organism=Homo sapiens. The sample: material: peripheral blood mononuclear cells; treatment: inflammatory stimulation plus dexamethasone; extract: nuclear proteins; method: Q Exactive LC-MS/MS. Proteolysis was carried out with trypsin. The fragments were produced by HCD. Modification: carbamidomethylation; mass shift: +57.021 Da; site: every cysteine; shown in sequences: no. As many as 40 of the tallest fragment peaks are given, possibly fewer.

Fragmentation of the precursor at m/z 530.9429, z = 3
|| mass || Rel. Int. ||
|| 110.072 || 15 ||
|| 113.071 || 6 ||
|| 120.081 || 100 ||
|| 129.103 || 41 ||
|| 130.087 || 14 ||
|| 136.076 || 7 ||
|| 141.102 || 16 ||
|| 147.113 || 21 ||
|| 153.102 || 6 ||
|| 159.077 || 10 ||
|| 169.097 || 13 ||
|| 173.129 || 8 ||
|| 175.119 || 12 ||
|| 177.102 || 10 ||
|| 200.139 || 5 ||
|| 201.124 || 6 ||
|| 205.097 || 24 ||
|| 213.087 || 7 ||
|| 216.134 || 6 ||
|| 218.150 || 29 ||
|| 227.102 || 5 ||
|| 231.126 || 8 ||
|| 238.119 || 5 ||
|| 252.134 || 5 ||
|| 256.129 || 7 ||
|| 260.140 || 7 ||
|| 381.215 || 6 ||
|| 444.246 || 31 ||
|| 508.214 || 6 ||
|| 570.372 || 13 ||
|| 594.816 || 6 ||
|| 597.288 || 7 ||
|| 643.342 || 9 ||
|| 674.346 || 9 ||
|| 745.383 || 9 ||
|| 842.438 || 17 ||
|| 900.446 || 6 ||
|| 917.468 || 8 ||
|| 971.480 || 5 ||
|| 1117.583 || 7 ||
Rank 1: FGTPASLTTRDPEAK [99%]
PTMs: none
Molecular formula: C69H111N19O24
Error: +1.2 ppm
Explained intensity: 73%
Protein match: FYN-binding protein 1 (FYB1, O15117)
Protein positions: 92-106
Species: Homo sapiens
Identified fragments: 147.11 = y1, 218.15 = y2, 444.25 = y4, 917.47 = y8, 1117.58 = y10, 594.82 = y11^2, 643.34 = y12^2, 205.10 = b2, 674.35 = b7, 129.10 = y1-H2O, 130.09 = y1-NH3, 200.14 = y2-H2O, 201.12 = y2-NH3, 900.45 = y8-NH3, 177.10 = a2, 141.10 = internal PA-CO, 159.08 = internal GT, 169.10 = internal PA, 213.09 = internal DP, 227.10 = internal PE, 238.12 = internal GTP-H2O, 256.13 = internal GTP, 120.08 = imm F